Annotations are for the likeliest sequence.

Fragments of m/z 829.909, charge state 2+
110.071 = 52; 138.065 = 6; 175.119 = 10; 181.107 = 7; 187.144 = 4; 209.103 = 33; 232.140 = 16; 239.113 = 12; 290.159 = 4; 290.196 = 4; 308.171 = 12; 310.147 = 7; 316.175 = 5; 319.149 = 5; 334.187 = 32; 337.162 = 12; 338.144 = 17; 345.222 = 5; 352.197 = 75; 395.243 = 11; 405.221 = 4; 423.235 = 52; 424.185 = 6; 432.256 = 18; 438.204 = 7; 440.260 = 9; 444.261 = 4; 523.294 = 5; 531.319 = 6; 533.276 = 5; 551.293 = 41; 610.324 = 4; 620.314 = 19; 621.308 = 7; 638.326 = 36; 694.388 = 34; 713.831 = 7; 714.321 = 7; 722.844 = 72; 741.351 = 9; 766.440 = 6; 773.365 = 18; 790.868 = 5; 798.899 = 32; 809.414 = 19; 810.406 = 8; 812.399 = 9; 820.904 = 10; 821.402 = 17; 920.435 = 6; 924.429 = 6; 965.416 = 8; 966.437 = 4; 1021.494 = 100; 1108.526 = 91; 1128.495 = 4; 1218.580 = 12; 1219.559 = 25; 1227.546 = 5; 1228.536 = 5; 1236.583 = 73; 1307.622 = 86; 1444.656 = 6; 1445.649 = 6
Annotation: y1 175.119 | y2 232.140 | y3 345.222 | y4 432.256 | y5 531.319 | y6 694.388 | y7 809.414 | y9 1021.494 | y10 1108.526 | y11 1236.583 | y12 1307.622 | y13++ 722.844 | y14++ 773.365 | b3 352.197 | b4 423.235 | b5 551.293 | b6 638.326 | b10 1128.495 | y11-H2O 1218.580 | y11-NH3 1219.559 | y13-H2O++ 713.831 | b3-H2O 334.187 | b4-H2O 405.221 | b6-H2O 620.314 | a2 187.144 | a5 523.294 | precursor-H2O++ 820.904 | precursor-NH3++ 821.402 | int HA-CO 181.107 | int HA 209.103 | int TH 239.113 | int HAQ 337.162 | imm. H 110.071
Rank 1: ITHAQSPDDYVSIGR
Est. probability: 99%
Elemental formula: C71H111N21O25
Theoretical neutral mass: 1657.8060 Da
Matched intensity: 81%
Bonds covered: 13 of 14
Order taken from the database: P7-D8

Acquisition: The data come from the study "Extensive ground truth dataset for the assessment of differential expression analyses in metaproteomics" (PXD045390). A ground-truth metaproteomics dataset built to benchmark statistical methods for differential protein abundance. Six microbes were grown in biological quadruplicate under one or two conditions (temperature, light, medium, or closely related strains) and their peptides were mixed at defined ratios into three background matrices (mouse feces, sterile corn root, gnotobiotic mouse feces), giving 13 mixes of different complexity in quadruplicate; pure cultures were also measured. Proteins were subjected to digestion with trypsin. Instrument used: Orbitrap Exploris 480. Fragmentation used: HCD.